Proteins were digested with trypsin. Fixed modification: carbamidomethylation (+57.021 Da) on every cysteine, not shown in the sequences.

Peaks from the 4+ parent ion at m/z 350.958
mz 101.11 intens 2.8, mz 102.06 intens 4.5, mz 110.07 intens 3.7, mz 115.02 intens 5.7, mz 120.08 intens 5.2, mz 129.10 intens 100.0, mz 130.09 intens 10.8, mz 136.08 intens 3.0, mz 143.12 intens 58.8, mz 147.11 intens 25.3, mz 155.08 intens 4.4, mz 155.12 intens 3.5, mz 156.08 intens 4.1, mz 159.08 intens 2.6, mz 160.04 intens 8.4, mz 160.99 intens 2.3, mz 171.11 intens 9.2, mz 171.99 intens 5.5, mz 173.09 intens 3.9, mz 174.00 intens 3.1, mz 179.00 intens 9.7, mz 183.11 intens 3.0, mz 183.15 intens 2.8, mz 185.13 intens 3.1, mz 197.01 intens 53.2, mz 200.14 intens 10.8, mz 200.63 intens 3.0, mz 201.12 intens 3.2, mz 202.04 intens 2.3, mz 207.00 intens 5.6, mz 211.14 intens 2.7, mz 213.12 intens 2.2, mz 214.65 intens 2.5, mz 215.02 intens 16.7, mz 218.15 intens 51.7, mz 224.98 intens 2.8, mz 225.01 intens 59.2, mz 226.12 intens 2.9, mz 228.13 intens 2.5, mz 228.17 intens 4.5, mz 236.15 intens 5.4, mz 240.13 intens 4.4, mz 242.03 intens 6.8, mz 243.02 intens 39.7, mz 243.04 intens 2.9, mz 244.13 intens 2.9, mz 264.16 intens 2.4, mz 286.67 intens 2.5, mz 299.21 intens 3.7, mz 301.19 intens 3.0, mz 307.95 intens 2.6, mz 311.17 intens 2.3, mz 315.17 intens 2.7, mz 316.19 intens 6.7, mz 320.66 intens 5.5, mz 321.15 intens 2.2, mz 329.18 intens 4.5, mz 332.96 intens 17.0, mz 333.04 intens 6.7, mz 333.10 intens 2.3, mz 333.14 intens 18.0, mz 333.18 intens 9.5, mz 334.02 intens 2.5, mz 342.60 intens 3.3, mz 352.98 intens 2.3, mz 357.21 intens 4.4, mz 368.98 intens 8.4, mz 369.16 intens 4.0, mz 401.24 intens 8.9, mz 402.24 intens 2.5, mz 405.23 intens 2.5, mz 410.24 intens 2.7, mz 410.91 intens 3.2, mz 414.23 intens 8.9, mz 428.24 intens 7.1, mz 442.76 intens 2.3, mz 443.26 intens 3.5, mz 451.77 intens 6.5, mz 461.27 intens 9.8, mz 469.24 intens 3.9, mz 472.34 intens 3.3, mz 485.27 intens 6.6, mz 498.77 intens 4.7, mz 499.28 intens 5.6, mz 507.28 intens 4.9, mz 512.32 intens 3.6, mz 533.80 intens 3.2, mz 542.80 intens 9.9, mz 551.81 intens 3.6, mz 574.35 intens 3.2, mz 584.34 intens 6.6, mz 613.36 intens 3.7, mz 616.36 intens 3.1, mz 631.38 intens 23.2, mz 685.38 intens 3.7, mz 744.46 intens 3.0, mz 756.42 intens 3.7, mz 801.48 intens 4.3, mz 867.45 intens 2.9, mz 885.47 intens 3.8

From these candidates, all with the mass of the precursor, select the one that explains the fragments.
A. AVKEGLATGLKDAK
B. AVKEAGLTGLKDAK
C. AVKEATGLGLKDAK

C. Tally of matched b and y ions: 15 for A, 15 for B and 18 for C.

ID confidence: near certain
Fragment annotation:
101.11,imm. K
102.06,imm. E
129.10,y(1)-H2O
130.09,y(1)-NH3
143.12,a(2)
147.11,y(1)
171.11,b(2)
200.14,y(2)-H2O
201.12,y(2)-NH3
218.15,y(2)
228.13,int(GLG)
299.21,b(3)
315.17,y(3)-H2O
316.19,y(6)(2+)
329.18,b(7)(2+)
333.18,y(3)
357.21,int(VKE)
401.24,y(8)(2+)
405.23,b(9)-H2O(2+)
410.24,b(4)-H2O
410.91,y(12)(3+)
414.23,b(9)(2+)
442.76,y(9)-H2O(2+)
443.26,y(4)-H2O
451.77,y(9)(2+)
461.27,y(4)
499.28,b(5)
542.80,y(11)-H2O(2+)
551.81,y(11)(2+)
574.35,y(5)
613.36,y(6)-H2O
631.38,y(6)
744.46,y(7)
801.48,y(8)